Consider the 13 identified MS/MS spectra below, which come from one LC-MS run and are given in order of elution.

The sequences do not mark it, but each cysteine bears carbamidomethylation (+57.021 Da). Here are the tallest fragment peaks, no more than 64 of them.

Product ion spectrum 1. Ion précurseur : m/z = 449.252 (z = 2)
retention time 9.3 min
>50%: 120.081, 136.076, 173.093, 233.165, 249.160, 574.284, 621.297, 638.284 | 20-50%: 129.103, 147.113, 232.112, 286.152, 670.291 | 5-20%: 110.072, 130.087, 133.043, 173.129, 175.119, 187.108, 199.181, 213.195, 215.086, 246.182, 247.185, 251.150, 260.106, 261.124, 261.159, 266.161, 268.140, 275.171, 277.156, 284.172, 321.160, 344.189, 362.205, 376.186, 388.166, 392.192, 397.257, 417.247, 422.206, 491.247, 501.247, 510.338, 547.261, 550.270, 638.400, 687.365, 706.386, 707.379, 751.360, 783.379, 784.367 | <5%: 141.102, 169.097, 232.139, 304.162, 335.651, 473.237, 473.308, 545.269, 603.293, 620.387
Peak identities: 232.11 [a2], 129.10 [y1-H2O], 147.11 [y1], 110.07 [imm H], 284.17 [y2], 130.09 [y1-NH3], 638.40 [y5], 260.11 [b2], 133.04 [a1], 388.17 [b3], 397.26 [y3], 266.16 [y2-H2O], 510.34 [y4], 501.25 [b4]
Potential peptides: {"CVQIIHK": "firm, 99%"}
Formula: C39H68N12O10S; Cleavages seen: 5 of 6; Protein match: Armadillo-like helical domain-containing protein 3 (armh3, Q6PGW3); Precursor neutral mass: 896.489 Da

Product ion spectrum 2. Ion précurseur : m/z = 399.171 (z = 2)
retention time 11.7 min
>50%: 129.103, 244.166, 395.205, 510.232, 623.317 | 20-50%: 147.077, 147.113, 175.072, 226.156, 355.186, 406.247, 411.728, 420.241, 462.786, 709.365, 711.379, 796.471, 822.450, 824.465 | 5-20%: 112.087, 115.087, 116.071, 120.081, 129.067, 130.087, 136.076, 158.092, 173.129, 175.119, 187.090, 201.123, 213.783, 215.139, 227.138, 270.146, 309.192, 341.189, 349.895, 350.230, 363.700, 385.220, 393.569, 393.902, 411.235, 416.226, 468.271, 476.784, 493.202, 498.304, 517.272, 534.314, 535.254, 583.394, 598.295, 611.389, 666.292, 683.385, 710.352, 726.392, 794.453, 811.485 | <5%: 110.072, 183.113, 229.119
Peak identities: 129.10 [y1-H2O], 147.11 [y1], 130.09 [y1-NH3], 535.25 [y5], 666.29 [y6]
Potential peptides: {"MMEMAGK": "good, 90%"}
Formula: C31H56N8O10S3; Cleavages seen: 3 of 6; Protein match: Cytosolic non-specific dipeptidase isoform X1 (cndp2, A0AC58HXJ6); Precursor neutral mass: 796.327 Da

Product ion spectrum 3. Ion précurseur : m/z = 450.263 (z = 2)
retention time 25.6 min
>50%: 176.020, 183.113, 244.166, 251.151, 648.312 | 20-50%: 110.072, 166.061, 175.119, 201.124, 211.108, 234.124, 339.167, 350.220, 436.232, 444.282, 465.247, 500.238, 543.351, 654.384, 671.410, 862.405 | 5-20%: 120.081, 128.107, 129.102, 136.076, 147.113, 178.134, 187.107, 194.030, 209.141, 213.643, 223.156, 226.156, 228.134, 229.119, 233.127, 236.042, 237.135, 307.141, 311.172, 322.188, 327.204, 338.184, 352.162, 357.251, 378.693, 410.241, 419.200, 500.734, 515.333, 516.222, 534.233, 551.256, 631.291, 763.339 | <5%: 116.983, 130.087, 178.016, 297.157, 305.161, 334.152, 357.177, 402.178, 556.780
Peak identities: 244.17 [y2], 201.12 [a2], 339.17 [b3-H2O], 444.28 [y4], 543.35 [y5], 671.41 [y6], 211.11 [b2-H2O], 654.38 [y6-NH3], 327.20 [y6-H2O(2+)], 129.10 [y1-H2O], 226.16 [y2-H2O], 147.11 [y1], 213.64 [y4-H2O(2+)], 357.25 [y3], 229.12 [b2], 130.09 [y1-NH3], 357.18 [b3]
Potential peptides: {"EVQVSLPK": "firm, 99%"}
Formula: C40H70N10O13; Cleavages seen: 6 of 7; Precursor neutral mass: 898.511 Da

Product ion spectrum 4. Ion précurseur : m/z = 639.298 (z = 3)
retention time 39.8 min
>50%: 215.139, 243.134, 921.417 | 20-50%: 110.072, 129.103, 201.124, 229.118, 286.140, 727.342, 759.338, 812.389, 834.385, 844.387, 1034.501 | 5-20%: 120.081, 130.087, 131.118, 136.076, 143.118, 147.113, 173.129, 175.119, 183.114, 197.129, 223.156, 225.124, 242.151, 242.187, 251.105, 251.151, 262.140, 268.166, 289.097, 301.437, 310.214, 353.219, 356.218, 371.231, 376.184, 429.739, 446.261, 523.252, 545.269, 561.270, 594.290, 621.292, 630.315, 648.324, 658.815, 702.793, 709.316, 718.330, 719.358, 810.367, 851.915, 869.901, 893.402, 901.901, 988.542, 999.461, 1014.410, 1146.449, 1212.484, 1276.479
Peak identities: 129.10 [y1-H2O], 201.12 [a2], 229.12 [b2], 286.14 [b3], 759.34 [y13(2+)], 812.39 [y15-CH4SO(2+)], 844.39 [y15(2+)], 147.11 [y1], 594.29 [y5], 709.32 [y6], 901.90 [y16(2+)], 810.37 [y7], 869.90 [y16-CH4SO(2+)], 262.14 [y2], 120.08 [imm F], 376.18 [y3], 702.79 [y12(2+)], 523.25 [y4], 893.40 [y8-CH4SO], 130.09 [y1-NH3], 1212.48 [y11-CH4SO], 1276.48 [y11]
Potential peptides: {"LDGILKDM(+15.99)GM(+15.99)TDAFNDK": "firm, 99%"}
Formula: C80H130N20O30S2; Cleavages seen: 13 of 16; Protein match: Alpha-1-antitrypsin precursor (serpina1, Q5SPJ4); Precursor neutral mass: 1914.872 Da

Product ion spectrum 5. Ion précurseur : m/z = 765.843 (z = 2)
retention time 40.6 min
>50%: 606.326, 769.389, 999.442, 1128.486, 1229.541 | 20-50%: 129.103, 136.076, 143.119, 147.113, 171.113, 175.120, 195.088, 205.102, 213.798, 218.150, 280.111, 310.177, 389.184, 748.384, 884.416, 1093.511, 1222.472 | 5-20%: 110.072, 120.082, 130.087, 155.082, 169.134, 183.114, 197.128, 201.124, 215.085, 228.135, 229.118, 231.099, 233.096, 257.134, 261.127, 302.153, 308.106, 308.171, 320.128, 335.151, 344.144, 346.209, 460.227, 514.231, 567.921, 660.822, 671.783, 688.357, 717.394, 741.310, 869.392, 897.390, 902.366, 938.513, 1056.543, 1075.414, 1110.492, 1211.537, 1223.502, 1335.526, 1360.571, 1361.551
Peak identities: 606.33 [y5], 999.44 [y8], 1229.54 [y10], 1128.49 [y9], 769.39 [y6], 129.10 [y1-H2O], 143.12 [a2], 136.08 [imm Y], 147.11 [y1], 171.11 [b2], 218.15 [y2], 389.18 [internal PYQ], 884.42 [y7], 205.10 [internal MT-CO], 233.10 [internal MT], 201.12 [y2-NH3], 215.09 [internal MT-H2O], 671.78 [y11-H2O(2+)], 346.21 [y3], 302.15 [b3], 130.09 [y1-NH3], 231.10 [internal TE], 514.23 [b5-H2O], 1360.57 [y11]
Potential peptides: {"GLMTEDDYPYQAK": "firm, 99%"}
Formula: C67H99N15O24S; Cleavages seen: 10 of 12; Protein match: Pro-cathepsin H (ctsh, Q6NWF2); Precursor neutral mass: 1529.671 Da

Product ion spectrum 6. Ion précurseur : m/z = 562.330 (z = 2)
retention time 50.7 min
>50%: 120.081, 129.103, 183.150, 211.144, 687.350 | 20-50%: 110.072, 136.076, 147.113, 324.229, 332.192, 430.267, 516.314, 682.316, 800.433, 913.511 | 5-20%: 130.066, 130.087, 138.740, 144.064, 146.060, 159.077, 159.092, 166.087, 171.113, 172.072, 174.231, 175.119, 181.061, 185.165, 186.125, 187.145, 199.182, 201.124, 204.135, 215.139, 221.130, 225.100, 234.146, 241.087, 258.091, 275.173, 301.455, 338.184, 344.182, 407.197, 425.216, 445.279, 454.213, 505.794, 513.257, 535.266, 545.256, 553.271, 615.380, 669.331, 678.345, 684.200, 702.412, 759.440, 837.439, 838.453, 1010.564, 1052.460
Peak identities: 687.35 [y6], 211.14 [b2], 129.10 [y1-H2O], 183.15 [a2], 324.23 [b3], 430.27 [y4], 147.11 [y1], 913.51 [y8], 800.43 [y7], 130.09 [y1-NH3], 505.79 [y9(2+)], 1010.56 [y9], 344.18 [y6(2+)], 258.09 [internal PC], 454.21 [internal PCPV], 234.15 [y2]
Potential peptides: {"LPLLPCPVSK": "firm, 99%"}
Formula: C52H90N12O13S; Cleavages seen: 7 of 9; Protein match: N-acetylneuraminate lyase (npl, Q6NYR8); Precursor neutral mass: 1122.645 Da
Looks chimeric with: HSLSQEENGSVAIGAGK (3+), giving 204.14 [y2], 225.10 [b2], 275.17 [y3], 332.19 [y4], 338.18 [b3], 425.22 [b4], 445.28 [y5], 516.31 [y6], 553.27 [b5], 615.38 [y7], 682.32 [b6], 702.41 [y8], 759.44 [y9]

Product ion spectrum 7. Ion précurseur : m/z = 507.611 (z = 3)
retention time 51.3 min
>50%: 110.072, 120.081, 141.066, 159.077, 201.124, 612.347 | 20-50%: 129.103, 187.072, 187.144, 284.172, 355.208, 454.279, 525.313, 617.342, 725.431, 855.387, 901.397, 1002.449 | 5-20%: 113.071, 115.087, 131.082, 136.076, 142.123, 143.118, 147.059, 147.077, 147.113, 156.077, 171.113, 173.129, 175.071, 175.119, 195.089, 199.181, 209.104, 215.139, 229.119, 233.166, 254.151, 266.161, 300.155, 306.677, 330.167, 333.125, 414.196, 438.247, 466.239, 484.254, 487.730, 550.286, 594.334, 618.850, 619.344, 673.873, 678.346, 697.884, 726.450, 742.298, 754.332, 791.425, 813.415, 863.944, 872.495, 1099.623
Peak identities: 110.07 [imm H], 617.34 [y10(2+)], 791.43 [y6], 175.12 [y1], 147.08 [a2], 678.35 [y5], 550.29 [y4], 673.87 [y11(2+)], 175.07 [b2]
Potential peptides: {"SSISELILQHTHR": "good, 90%"}
Formula: C65H109N21O21; Cleavages seen: 6 of 12; Precursor neutral mass: 1519.811 Da

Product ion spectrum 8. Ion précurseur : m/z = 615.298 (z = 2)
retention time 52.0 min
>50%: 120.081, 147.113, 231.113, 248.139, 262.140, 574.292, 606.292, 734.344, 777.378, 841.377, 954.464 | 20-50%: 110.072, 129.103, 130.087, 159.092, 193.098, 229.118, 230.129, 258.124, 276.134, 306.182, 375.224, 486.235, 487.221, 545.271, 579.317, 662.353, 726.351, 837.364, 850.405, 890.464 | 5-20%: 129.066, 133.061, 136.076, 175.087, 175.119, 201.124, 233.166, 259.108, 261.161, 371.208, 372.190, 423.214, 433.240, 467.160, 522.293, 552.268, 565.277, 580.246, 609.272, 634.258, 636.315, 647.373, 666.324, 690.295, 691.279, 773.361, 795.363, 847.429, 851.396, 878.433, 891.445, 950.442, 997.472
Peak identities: 841.38 [y7], 606.29 [parent-H2O(2+)], 120.08 [imm F], 262.14 [y2], 248.14 [a2], 777.38 [y7-CH4SO], 147.11 [y1], 954.46 [y8], 129.10 [y1-H2O], 579.32 [y5], 726.35 [y6], 890.46 [y8-CH4SO], 375.22 [y3], 130.09 [y1-NH3], 662.35 [y6-CH4SO], 258.12 [b2-H2O], 229.12 [internal ID], 837.36 [b7-H2O], 487.22 [b4-NH3], 276.13 [b2], 486.24 [b4-H2O], 691.28 [b6-NH3], 201.12 [internal ID-CO], 233.17 [internal FI-CO], 950.44 [b8-H2O], 372.19 [b3-NH3], 522.29 [y4], 261.16 [internal FI], 467.16 [internal DM(+15.99)GF], 634.26 [b5-NH3], 371.21 [b3-H2O], 690.30 [b6-H2O], 259.11 [b2-NH3]
Potential peptides: {"QFIDM(+15.99)GFIDK": "firm, 99%"}
Formula: C56H84N12O17S; Cleavages seen: 8 of 9; Protein match: Acta1 protein (dpp4, B5DDZ4); Precursor neutral mass: 1228.581 Da
Looks chimeric with: HDLSVNEEGSQTISAQK (3+), giving 433.24 [y4], 647.37 [y6], 666.32 [b6], 795.36 [b7]

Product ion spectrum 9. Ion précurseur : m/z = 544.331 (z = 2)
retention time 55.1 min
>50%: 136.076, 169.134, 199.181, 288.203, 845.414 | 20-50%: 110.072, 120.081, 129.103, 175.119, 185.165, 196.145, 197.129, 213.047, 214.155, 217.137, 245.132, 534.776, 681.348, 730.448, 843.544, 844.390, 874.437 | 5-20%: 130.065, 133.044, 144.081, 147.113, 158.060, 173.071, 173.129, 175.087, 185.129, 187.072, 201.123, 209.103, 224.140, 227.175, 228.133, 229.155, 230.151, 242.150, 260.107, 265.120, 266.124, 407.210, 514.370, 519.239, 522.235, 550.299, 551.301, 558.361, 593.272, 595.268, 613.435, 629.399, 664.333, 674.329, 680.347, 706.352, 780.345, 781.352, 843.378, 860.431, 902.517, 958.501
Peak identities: 217.14 [a2], 245.13 [b2], 129.10 [y1-H2O], 730.45 [y8], 629.40 [y7], 147.11 [y1], 229.16 [y2-NH3], 558.36 [y6]
Potential peptides: {"LMLTAAVAAVK": "good, 90%"}
Formula: C49H90N12O13S; Cleavages seen: 5 of 10; Protein match: Chitinase, acidic.5 isoform X1 (chia.5, A0AC58IIG8); Precursor neutral mass: 1086.647 Da

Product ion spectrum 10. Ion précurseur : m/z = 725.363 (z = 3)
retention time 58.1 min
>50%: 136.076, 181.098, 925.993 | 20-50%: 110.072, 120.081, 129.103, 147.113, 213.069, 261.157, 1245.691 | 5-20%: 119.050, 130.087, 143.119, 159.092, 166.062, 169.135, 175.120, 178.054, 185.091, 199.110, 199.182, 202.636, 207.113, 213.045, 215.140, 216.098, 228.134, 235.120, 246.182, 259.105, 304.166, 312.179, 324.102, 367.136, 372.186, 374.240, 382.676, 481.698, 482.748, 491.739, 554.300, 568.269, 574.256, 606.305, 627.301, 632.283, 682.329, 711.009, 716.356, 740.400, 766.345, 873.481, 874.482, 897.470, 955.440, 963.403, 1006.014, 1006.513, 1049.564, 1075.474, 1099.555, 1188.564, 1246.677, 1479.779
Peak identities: 136.08 [imm Y], 925.99 [y18(2+)], 1245.69 [y12], 147.11 [y1], 110.07 [imm H], 129.10 [y1-H2O], 324.10 [b2], 1006.51 [y19(2+)+i], 130.09 [y1-NH3], 246.18 [y2], 1006.01 [y19(2+)], 897.47 [y17(2+)], 1049.56 [y10], 740.40 [y14(2+)], 372.19 [internal GSNL], 1479.78 [y14], 259.11 [internal GSN]
Potential peptides: {"YCGSNLPHPVTSLSNAMVVK": "good, 90%"}
Formula: C94H152N26O29S2; Cleavages seen: 8 of 19; Protein match: Cubilin (cubn, A0A8M9PME6); Precursor neutral mass: 2173.067 Da

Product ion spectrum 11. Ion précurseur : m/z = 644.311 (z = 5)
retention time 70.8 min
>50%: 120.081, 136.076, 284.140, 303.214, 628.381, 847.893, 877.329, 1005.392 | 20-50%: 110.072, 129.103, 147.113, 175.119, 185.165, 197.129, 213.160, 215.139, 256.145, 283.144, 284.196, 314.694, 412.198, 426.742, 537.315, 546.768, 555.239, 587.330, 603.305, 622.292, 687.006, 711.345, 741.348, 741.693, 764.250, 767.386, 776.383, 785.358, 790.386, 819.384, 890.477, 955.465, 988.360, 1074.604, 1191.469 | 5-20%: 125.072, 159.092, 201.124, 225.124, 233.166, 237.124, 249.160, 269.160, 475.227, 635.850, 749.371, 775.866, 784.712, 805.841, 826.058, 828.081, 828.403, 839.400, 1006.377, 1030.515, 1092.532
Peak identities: 120.08 [imm F], 136.08 [imm Y], 628.38 [y5], 303.21 [y2], 314.69 [y5(2+)], 215.14 [a2], 790.39 [y20(3+)], 687.01 [y18(3+)], 110.07 [imm H], 175.12 [y1], 555.24 [b5-H2O], 828.08 [y21(3+)], 225.12 [b2-H2O]
Potential peptides: {"ELDNTYIFYTSDHGYHTGQFSLPIDKR": "good, 90%"}
Formula: C146H209N37O46; Cleavages seen: 6 of 26; Protein match: N-acetylglucosamine-6-sulfatase (gnsb, A0A0R4IMG2); Precursor neutral mass: 3216.519 Da
Looks chimeric with: VSWHLSGLGSETDIHGLYFEGNR (4+), giving 475.23 [y4], 622.29 [y5], 767.39 [b7], 785.36 [y6], 955.47 [y8], 1092.53 [y9]

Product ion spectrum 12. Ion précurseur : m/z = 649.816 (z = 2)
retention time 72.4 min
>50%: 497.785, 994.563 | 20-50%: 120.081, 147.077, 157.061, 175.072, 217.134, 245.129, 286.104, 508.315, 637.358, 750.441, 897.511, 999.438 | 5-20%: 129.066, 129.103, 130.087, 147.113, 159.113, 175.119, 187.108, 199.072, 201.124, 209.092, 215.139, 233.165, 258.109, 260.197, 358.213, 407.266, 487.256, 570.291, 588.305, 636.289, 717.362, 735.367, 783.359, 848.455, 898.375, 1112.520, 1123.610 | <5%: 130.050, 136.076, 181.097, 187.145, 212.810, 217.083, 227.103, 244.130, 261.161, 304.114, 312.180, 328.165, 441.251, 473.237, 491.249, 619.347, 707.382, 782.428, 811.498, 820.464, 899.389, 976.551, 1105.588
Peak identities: 120.08 [imm F], 999.44 [y8], 159.11 [a2], 187.11 [b2], 1112.52 [y9], 783.36 [y6], 898.38 [y7], 175.12 [y1], 636.29 [y5]
Potential peptides: {"SVLTDFFCGPR": "good, 90%"}
Formula: C58H87N15O17S; Cleavages seen: 6 of 10; Protein match: Ribosome production factor 2 homolog (rpf2, Q6P0C5); Precursor neutral mass: 1297.617 Da

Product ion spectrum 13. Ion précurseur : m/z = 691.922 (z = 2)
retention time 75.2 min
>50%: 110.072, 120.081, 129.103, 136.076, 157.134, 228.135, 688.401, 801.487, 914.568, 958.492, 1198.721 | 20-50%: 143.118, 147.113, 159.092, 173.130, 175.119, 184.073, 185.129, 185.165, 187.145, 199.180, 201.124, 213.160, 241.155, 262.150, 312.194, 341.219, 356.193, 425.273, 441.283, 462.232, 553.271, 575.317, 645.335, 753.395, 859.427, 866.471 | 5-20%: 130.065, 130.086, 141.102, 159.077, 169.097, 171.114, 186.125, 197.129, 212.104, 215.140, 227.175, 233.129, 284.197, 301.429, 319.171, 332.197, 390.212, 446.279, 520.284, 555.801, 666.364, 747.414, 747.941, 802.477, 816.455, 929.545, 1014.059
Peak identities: 228.14 [b2], 175.12 [y1], 262.15 [y2], 341.22 [b3], 816.46 [y8], 929.55 [y9]
Potential peptides: {"LNIIIIAEGAISR": "good, 90%"}
Formula: C62H111N17O18; Cleavages seen: 6 of 12; Protein match: ATP-dependent 6-phosphofructokinase (pfkla, E7F9M6); Precursor neutral mass: 1381.829 Da

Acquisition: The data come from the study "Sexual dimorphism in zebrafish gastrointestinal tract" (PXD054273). The analysed material came from Danio rerio. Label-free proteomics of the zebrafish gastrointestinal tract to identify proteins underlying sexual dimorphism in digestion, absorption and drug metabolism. Sample conditions: material: gastrointestinal tract. Digestion protease: trypsin. Measured on Q Exactive HF (HCD).